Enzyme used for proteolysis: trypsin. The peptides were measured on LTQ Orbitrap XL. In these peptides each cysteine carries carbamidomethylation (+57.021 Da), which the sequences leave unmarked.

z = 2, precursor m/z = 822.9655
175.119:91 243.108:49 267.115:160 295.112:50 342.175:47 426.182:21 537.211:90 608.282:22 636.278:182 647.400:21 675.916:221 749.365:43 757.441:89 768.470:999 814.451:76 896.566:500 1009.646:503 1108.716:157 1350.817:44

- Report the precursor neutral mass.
  That works out to 1643.916 Da: (m/z − 1.00728) × 2.

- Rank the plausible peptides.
  MYGGQVIKPGNIIVR - 0.99

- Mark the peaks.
  175.119: y1, 243.108: int GGQ, 267.115: a2, 295.112: b2, 342.175: int GGQV, 537.211: b5, 608.282: a6, 636.278: b6, 647.400: y12++, 675.916: y13++, 749.365: b7, 757.441: y14++, 768.470: y7, 814.451: parent-NH3++, 896.566: y8, 1009.646: y9, 1108.716: y10, 1350.817: y13

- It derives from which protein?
  Large ribosomal subunit protein bL27 (rpmA, Q88Q09), residues 25 to 39.

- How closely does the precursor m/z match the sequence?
  Calculation gives m/z 822.9663, hence an error of -1.0 ppm.

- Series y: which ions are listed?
  y1, y7, y8, y9, y10, y12, y13 and y14.